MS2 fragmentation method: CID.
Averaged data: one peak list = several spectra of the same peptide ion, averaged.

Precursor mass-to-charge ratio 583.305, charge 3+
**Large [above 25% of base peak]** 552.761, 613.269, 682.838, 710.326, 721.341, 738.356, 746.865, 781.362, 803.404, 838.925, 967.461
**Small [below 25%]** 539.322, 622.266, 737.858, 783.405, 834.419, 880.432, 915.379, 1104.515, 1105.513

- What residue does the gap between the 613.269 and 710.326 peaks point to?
  Observed 97.057, residue mass 97.053, matched to proline (P).

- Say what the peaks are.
  613.27 y5, 710.33 y6 +P, 781.36 y7 +A, 880.43 y8 +V, 967.46 y9 +S, 1104.52 y10 +H, 552.76 y10++, 682.84 y12++ +FI, 746.87 y13++ +Q, 803.40 y14++ +L, 838.93 y15++ +A, 737.86 y13-H2O++, 738.36 y13-NH3++, 1105.51 y10 isotope

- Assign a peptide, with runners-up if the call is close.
  AALQFIHSVAPSSEYK [confident]

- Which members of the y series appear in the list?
  y5, y6, y7, y8, y9, y10, y12, y13, y14 and y15.